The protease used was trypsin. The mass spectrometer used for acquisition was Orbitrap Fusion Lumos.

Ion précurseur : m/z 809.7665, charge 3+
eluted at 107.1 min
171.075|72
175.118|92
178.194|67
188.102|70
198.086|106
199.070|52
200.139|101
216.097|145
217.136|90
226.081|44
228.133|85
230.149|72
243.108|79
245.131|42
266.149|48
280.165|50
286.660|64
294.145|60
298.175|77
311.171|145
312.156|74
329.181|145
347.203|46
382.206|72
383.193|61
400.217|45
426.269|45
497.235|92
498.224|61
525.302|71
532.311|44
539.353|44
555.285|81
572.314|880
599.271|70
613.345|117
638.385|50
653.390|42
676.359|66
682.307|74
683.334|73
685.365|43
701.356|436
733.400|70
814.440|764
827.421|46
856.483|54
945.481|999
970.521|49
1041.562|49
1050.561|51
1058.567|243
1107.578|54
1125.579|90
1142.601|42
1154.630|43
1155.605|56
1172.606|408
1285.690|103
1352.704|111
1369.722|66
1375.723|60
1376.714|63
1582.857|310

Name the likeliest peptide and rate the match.
- QSLADTTKPSLINIMIEPQATR, probability 99%

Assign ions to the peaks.
175.12 (y1) | 347.20 (y3) | 572.31 (y5) | 286.66 (y5^2) | 701.36 (y6) | 814.44 (y7) | 945.48 (y8) | 1058.57 (y9) | 1172.61 (y10) | 1285.69 (y11) | 1582.86 (y14) | 216.10 (b2) | 329.18 (b3) | 400.22 (b4) | 1142.60 (b11) | 1369.72 (b13) | 685.37 (b13^2) | 555.29 (y5-NH3) | 198.09 (b2-H2O) | 199.07 (b2-NH3) | 311.17 (b3-H2O) | 312.16 (b3-NH3) | 382.21 (b4-H2O) | 383.19 (b4-NH3) | 497.24 (b5-H2O) | 599.27 (b6-NH3) | 827.42 (b8-H2O) | 1125.58 (b11-NH3) | 1352.70 (b13-NH3) | 676.36 (b13-H2O^2) | 733.40 (b14-NH3^2) | 188.10 (a2) | 200.14 (IN-CO internal) | 217.14 (IM-CO internal) | 228.13 (IN internal) | 230.15 (TK internal) | 245.13 (IM internal) | 280.17 (PSL-H2O internal) | 298.18 (PSL internal) | 426.27 (KPSL internal) | 525.30 (PSLIN internal) | 638.39 (PSLINI internal)

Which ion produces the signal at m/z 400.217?
m/z 400.217 is b4: the first 4 residues (QSLA), charge 1+.

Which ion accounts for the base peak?
At m/z 945.481: y8, corresponding to the last 8 residues (MIEPQATR), charge 1+.

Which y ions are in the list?
y1, y3, y5, y6, y7, y8, y9, y10, y11 and y14.